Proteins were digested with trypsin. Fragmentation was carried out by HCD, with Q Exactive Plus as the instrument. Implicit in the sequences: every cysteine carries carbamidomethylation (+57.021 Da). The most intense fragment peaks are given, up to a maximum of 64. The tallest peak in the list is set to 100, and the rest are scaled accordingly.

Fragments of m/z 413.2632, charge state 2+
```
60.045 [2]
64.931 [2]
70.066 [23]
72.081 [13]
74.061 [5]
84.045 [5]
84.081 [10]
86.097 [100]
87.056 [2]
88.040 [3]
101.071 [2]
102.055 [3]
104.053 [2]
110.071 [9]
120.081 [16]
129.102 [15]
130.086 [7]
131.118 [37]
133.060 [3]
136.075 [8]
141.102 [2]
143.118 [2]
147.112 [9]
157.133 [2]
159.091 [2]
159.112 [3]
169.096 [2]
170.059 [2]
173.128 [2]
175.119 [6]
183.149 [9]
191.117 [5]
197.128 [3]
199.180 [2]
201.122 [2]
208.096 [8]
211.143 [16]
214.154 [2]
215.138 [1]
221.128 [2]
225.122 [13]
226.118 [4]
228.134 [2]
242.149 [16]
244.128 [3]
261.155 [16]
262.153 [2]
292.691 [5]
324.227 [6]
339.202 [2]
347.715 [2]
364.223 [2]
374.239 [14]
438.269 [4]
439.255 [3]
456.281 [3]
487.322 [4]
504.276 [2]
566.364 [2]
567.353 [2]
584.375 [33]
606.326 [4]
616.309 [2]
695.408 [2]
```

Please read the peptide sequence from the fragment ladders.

With m/z 413.2632 and charge 2+, the precursor has a neutral mass of 824.512 Da.

y ladder, starting at 19.018 for water plus a proton, read from the C-terminus:
y1 147.112: +128.094 = K
y2 261.155: +114.043 = N
y3 374.239: +113.084 = L/I
y4 487.322: +113.083 = L/I
y5 584.375: +97.053 = P
Remainder from the last y ion to MH+: 241.14 = a gap, perhaps L/I + Q

The b series is read from the N-terminus and starts from a proton (1.007):
b2 242.149: +241.142 = a gap, perhaps L/I + Q
b3 339.202: +97.053 = P

Putting the steps together: <gap 241.142>PLLNK. This is not a full sequence. L stands for leucine or isoleucine, which have the same mass.

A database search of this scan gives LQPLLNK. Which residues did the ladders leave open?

241.142 = LQ (calculated 241.143)
Calculated mass 824.512 Da; observed 824.512 Da.

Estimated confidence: 98%
Identified fragments:
| m/z | ion |
|---|---|
| 70.07 | imm. P |
| 84.05 | imm. Q-NH3 |
| 84.08 | imm. K-NH3 |
| 86.10 | imm. L/I |
| 87.06 | imm. N |
| 101.07 | imm. Q |
| 129.10 | y1-H2O |
| 130.09 | y1-NH3 |
| 147.11 | y1 |
| 183.15 | int(PL-CO) |
| 211.14 | int(PL) |
| 214.15 | a2 |
| 225.12 | b2-NH3 |
| 226.12 | int(QP) |
| 228.13 | int(LN) |
| 242.15 | b2 |
| 244.13 | y2-NH3 |
| 261.16 | y2 |
| 292.69 | y5++ |
| 324.23 | int(PLL) |
| 339.20 | b3 |
| 374.24 | y3 |
| 438.27 | int(PLLN) |
| 487.32 | y4 |
| 567.35 | y5-NH3 |
| 584.38 | y5 |
| 695.41 | y6-NH3 |